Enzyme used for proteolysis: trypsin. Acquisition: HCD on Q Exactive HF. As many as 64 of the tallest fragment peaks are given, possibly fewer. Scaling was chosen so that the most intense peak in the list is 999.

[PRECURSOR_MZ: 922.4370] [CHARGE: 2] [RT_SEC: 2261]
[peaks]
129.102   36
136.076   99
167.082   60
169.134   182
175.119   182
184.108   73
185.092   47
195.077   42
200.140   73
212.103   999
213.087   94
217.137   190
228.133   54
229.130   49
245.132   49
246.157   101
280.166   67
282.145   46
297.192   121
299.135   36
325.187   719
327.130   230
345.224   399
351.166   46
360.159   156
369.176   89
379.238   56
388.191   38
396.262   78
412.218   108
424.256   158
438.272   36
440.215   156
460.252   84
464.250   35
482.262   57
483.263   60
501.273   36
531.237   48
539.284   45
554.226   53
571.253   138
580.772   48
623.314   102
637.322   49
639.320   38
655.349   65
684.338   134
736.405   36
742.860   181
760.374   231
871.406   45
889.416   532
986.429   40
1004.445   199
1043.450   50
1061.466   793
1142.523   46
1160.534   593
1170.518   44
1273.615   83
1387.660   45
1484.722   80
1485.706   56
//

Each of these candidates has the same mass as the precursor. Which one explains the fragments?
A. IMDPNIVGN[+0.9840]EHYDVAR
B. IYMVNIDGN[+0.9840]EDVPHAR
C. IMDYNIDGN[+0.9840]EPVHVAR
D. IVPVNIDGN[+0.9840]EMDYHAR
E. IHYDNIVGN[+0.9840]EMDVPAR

Best fit: A
Ion types: b and y; matched: 20 for A, 2 for B, 7 for C, 2 for D and 2 for E.

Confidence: 99%
Fragment annotation: 212.103 -> int(PN) | 1061.466 -> y9 | 325.187 -> int(PNI) | 1160.534 -> y10 | 889.416 -> y7 | 345.224 -> y3 | 760.374 -> y6 | 327.130 -> int(DPN) | 1004.445 -> y8 | 217.137 -> a2 | 175.119 -> y1 | 742.860 -> y13(2+) | 424.256 -> int(PNIV) | 360.159 -> b3 | 440.215 -> int(DPNI) | 571.253 -> b5 | 684.338 -> b6 | 623.314 -> y5 | 246.157 -> y2 | 136.076 -> Y immonium | 213.087 -> int(DP) | 460.252 -> y4 | 1273.615 -> y11 | 1484.722 -> y13 | 184.108 -> int(PN-CO) | 200.140 -> int(NI-CO) | 228.133 -> int(NI) | 554.226 -> b5-NH3 | 1043.450 -> y9-H2O | 229.130 -> y2-NH3 | 245.132 -> b2 | 531.237 -> y9(2+) | 580.772 -> y10(2+) | 185.092 -> int(DP-CO) | 1142.523 -> y10-H2O | 1387.660 -> y12 | 871.406 -> y7-H2O | 986.429 -> y8-H2O